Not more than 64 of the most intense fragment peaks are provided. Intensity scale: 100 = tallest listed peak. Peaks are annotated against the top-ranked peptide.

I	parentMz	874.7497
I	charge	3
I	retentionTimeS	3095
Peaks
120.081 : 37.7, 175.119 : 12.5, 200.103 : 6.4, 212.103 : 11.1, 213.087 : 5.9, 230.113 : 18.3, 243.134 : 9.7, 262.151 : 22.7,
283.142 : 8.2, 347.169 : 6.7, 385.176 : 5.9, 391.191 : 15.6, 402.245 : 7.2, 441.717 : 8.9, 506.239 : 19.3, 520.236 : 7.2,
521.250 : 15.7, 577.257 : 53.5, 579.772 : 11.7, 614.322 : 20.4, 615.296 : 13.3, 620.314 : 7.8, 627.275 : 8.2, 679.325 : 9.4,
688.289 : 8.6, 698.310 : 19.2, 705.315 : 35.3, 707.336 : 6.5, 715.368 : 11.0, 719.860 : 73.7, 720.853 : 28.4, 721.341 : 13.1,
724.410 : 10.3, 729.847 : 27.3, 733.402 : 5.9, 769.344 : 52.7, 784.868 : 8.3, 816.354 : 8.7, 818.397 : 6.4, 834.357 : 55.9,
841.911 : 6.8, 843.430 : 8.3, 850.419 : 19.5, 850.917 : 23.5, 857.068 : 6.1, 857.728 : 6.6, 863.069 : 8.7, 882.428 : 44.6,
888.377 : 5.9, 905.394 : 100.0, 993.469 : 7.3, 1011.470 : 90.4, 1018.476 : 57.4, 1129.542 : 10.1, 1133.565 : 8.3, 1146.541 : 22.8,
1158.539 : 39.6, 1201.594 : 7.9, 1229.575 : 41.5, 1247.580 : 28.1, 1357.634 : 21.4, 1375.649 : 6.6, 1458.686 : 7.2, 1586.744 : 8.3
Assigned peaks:
905.394 y8
1011.470 b9-NH3
1018.476 y9
834.357 y7
577.257 y5
769.344 b7-NH3
882.428 b8-NH3
1229.575 b11-NH3
1158.539 b10-NH3
120.081 immonium F
705.315 y6
1247.580 y11
729.847 b13-NH3(2+)
850.917 b15-NH3(2+)+i
1146.541 y10
262.151 y2
1357.634 b12-NH3
850.419 b15-NH3(2+)
506.239 b9-NH3(2+)
698.310 b6-NH3
230.113 QT internal
391.191 y3
615.296 b11-NH3(2+)
175.119 y1
579.772 b10-NH3(2+)
212.103 QT-H2O internal
243.134 LE internal
679.325 b12-NH3(2+)
441.717 b8-NH3(2+)
816.354 y7-H2O
688.289 y6-NH3
1586.744 b14-NH3
627.275 b5-NH3
520.236 y4
1458.686 b13-NH3
347.169 FAQ internal
1375.649 y12
200.103 AQ internal
385.176 b7-NH3(2+)
Candidates:
- QRETEAALEFAQTQLAEQGEESR isolated at M+1 (0.45)
- Q[Deamidated]RETEAALEFAQTQLAEQGEESR (0.35)
- QRETEAALEFAQ[Deamidated]TQLAEQGEESR (0.05)
Source protein: Glucose-induced degradation protein 8 homolog (GID8, Q9NWU2) | Protein's organism: Homo sapiens

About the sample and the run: The material is from Homo sapiens. Digested with trypsin. For these spectra the fragmentation method was HCD.